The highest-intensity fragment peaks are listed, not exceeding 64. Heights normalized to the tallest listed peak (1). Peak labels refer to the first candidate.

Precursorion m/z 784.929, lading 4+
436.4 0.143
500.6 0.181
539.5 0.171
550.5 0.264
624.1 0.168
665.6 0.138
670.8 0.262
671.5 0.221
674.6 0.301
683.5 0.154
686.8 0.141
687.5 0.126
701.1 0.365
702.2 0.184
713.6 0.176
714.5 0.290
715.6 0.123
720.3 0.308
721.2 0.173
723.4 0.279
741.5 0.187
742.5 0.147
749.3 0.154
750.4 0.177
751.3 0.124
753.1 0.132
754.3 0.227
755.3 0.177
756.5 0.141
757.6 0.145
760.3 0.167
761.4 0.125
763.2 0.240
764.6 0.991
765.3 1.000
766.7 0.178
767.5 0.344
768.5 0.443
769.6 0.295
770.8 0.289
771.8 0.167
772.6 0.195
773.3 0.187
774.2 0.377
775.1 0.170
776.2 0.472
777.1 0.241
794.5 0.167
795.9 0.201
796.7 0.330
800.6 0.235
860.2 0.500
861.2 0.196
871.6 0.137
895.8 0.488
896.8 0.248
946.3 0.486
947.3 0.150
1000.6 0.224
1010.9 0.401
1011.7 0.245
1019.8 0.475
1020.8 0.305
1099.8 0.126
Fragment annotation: 795.9 = y15++ | 860.2 = y16++ | 895.8 = y17++ | 946.3 = y18++ | 1019.8 = y19++ | 800.6 = b6+ | 871.6 = b7+ | 1000.6 = b8+ | 1099.8 = b9+ | 683.5 = b5-H2O+
Top candidate: (+229.16)-ALGETVAEVM(+15.99)TAQPLTIAADRPLPEAAR
Conf.: 90%
Alternative assignments: none found
Calculated mass: 3135.6801 Da
Bond coverage: 8 of 27
Observed mass: 3135.687 Da

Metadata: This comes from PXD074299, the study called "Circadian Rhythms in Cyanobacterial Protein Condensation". The sample was obtained from Synechococcus elongatus PCC 7942 = FACHB-805. The study asks how the circadian clock controls glycogen metabolism in the cyanobacterium Synechococcus elongatus PCC 7942, focusing on rhythmic condensation of glycogen synthase GlgA. Cells collected at dawn and dusk were separated into insoluble pellet and soluble supernatant fractions, and their proteomes were compared by TMT-labelled quantitative proteomics. The sample: strain: PCC 7942; time: dawn; extract: insoluble pellet fraction. Peptides were generated by digestion with trypsin. For these measurements the instrument was Orbitrap Fusion Lumos and fragmentation was done by CID. Low-resolution MS/MS; allow 0.5 m/z on fragment masses.